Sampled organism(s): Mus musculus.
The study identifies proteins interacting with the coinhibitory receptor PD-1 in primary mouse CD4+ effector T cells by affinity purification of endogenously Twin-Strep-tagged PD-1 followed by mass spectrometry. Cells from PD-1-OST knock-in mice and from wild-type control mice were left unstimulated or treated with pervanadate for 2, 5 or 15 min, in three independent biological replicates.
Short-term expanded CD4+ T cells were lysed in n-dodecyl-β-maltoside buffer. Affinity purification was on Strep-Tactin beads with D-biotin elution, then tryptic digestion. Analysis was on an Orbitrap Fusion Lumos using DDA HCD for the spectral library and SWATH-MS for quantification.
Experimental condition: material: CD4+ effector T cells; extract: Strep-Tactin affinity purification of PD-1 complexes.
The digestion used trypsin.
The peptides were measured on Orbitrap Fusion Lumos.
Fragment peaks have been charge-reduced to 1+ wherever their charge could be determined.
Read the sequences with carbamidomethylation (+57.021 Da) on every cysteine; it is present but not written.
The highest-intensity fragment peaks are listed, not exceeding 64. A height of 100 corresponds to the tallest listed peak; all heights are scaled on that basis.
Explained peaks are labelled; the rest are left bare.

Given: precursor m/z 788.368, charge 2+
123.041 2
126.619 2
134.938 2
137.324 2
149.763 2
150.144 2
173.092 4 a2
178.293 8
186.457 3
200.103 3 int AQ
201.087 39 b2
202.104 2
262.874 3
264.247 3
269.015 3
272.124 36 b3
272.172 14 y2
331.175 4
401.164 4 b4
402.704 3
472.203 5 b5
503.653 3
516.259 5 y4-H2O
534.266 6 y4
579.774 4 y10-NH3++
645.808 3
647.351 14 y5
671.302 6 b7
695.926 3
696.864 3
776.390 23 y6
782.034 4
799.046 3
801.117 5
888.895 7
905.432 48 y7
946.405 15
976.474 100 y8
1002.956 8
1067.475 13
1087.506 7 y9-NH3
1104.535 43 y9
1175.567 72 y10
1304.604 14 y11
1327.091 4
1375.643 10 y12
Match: AEAEAQAEELS[Formyl]FPR, 90%
Modified residues: formylation on S11
Intensity explained: 80%
Cleavages seen: 10 of 13
Neutral mass: 1574.721 Da
Residues whose order the peaks leave open: A1-E2, S11-F12, P13-R14